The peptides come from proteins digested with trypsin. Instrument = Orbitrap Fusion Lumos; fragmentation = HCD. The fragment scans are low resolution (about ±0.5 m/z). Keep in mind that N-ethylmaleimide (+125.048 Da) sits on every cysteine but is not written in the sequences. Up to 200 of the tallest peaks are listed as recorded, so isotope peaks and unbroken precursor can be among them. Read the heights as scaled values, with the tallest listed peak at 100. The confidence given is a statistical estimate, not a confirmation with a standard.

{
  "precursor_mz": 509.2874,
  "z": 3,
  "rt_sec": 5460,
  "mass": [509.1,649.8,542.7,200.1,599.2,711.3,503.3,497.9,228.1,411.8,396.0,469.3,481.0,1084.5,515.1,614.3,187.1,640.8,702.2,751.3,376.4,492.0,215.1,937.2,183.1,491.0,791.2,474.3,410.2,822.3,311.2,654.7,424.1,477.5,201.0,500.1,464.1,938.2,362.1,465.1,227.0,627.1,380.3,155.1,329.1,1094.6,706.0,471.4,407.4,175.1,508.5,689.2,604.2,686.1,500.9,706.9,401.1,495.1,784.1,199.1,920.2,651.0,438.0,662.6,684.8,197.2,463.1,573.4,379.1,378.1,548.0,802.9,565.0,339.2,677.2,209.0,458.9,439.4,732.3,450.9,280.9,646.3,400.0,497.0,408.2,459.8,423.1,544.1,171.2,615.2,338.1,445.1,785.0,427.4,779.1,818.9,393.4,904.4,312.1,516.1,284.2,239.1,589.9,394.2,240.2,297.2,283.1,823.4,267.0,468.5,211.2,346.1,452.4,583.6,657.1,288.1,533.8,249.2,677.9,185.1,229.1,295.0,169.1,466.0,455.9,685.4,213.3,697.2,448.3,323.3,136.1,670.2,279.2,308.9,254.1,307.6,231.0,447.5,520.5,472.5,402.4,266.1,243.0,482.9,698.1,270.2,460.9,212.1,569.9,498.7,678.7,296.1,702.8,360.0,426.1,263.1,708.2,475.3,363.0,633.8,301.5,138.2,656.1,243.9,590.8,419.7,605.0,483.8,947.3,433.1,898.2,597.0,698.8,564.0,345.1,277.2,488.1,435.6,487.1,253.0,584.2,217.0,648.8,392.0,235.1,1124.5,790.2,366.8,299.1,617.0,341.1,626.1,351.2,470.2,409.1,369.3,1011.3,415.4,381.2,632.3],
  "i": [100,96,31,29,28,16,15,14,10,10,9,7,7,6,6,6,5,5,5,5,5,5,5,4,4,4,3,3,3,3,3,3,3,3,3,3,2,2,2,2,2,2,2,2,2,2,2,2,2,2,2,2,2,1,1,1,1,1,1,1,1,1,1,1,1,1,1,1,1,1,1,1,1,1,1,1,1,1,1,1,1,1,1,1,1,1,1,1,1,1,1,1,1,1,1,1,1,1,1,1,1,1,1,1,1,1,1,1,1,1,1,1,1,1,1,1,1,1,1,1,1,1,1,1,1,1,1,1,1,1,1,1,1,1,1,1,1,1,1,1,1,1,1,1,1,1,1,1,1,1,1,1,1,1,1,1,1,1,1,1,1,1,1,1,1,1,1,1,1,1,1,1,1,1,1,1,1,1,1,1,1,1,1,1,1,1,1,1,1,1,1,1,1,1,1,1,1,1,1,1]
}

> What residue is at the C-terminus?
R (arginine).

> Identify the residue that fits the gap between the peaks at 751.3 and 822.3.
Difference 71.0, in line with alanine (A) (residue mass 71.0).

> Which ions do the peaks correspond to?
| m/z | ion |
|---|---|
| 200.1 | a2 |
| 228.1 | b2 |
| 311.2 | b3-H2O |
| 376.4 | y6++ |
| 411.8 | y7++ |
| 424.1 | b4-H2O |
| 469.3 | y8++ |
| 503.3 | precursor-H2O+++ |
| 515.1 | y4 |
| 516.1 | y4 isotope |
| 542.7 | y9++ |
| 599.2 | y10++ |
| 614.3 | y5 |
| 615.2 | y5 isotope |
| 640.8 | y11-H2O++ |
| 649.8 | y11++ |
| 751.3 | y6 |
| 822.3 | y7 |
| 823.4 | y7 isotope |
| 1084.5 | y9 |

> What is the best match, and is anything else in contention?
NLTLFDAHVNLLR (very high, 99%)